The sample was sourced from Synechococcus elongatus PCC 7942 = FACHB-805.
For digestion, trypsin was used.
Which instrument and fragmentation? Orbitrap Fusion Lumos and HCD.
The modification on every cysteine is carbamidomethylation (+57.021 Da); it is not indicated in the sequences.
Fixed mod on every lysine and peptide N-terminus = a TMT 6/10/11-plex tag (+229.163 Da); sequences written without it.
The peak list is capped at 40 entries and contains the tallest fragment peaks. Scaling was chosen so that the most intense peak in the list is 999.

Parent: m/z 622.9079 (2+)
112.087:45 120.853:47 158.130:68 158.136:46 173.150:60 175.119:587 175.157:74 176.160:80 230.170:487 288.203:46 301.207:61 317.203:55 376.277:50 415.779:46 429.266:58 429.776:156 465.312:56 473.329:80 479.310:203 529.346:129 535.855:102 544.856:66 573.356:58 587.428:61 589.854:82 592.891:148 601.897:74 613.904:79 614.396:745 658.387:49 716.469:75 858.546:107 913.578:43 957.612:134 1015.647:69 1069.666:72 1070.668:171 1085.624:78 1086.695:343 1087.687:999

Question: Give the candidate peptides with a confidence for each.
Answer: KEAAVLR - 0.99

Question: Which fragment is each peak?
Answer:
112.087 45 imm. R-NH3
120.853 47 ?
158.130 68 ?
158.136 46 ?
173.150 60 ?
175.119 587 y1
175.157 74 ?
176.160 80 ?
230.170 487 tag ion
288.203 46 y2
301.207 61 ?
317.203 55 ?
376.277 50 ?
415.779 46 ?
429.266 58 ?
429.776 156 b4++
465.312 56 ?
473.329 80 ?
479.310 203 b5++
529.346 129 y5
535.855 102 b6++
544.856 66 ?
573.356 58 ?
587.428 61 b1
589.854 82 ?
592.891 148 ?
601.897 74 ?
613.904 79 precursor-H2O++
614.396 745 precursor-NH3++
658.387 49 y6
716.469 75 b2
858.546 107 b4
913.578 43 ?
957.612 134 b5
1015.647 69 ?
1069.666 72 ?
1070.668 171 ?
1085.624 78 ?
1086.695 343 ?
1087.687 999 ?

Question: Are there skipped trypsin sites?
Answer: 1 (after K1).